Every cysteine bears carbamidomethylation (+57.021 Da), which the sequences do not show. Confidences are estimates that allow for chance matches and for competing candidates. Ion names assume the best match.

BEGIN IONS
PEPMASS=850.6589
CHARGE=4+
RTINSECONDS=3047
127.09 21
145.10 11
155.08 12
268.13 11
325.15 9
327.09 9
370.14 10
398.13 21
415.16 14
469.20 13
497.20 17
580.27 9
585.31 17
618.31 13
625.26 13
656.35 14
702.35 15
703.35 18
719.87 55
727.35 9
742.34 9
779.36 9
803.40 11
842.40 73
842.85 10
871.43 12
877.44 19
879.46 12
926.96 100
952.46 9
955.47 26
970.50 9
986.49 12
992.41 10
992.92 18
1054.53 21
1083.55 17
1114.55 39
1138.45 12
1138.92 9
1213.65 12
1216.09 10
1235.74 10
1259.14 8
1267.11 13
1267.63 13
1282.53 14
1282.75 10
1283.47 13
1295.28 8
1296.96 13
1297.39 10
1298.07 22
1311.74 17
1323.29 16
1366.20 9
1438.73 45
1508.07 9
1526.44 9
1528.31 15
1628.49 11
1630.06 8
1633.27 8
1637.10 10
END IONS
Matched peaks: no assignments
Top candidate: unknown
Precursor neutral mass: 3398.606 Da

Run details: Peptides were generated by digestion with trypsin. Spectrometer: LTQ Orbitrap Velos.